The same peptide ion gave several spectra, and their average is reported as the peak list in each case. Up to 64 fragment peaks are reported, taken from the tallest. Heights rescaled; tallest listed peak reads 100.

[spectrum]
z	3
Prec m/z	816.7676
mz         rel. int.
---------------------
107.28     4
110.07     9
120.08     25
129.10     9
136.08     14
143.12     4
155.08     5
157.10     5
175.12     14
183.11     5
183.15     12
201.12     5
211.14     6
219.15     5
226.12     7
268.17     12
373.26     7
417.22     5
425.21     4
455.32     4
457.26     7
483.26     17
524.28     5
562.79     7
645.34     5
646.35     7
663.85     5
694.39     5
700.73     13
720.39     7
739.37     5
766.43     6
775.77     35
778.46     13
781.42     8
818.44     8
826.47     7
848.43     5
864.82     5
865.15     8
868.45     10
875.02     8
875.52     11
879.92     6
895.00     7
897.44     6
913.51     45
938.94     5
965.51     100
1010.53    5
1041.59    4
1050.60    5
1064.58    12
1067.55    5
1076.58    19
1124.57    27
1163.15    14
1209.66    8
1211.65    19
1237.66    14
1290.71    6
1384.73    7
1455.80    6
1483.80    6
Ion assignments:
* 175.12 = y1+ +R
* 425.21 = y3+ +SY
* 524.28 = y4+ +V
* 694.39 = y6+ +GI
* 781.42 = y7+ +S
* 868.45 = y8+ +S
* 965.51 = y9+ +P
* 483.26 = y9++
* 1064.58 = y10+ +V
* 1211.65 = y11+ +F
* 739.37 = b6+
* 897.44 = b8+ +TG
* 1010.53 = b9+ +L
* 1067.55 = b10+ +G
* 1124.57 = b11+ +G
* 562.79 = b11++
* 1237.66 = b12+ +I
* 1384.73 = b13+ +F
* 1483.80 = b14+ +V
* 1209.66 = a12+
* 1455.80 = a14+
* 120.08 = imm. F
* 136.08 = imm. Y
Proposed sequence: EREPNITGLGGIFVPSSGIVSYR (confidence 0.99)
Elemental formula: C109H174N30O34
Matched intensity: 47%
Source protein: L-2-hydroxyglutarate dehydrogenase (lhgD, P37339)
Protein positions: 126-148

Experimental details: The sample comes from Escherichia coli. Spectra were acquired by HCD fragmentation.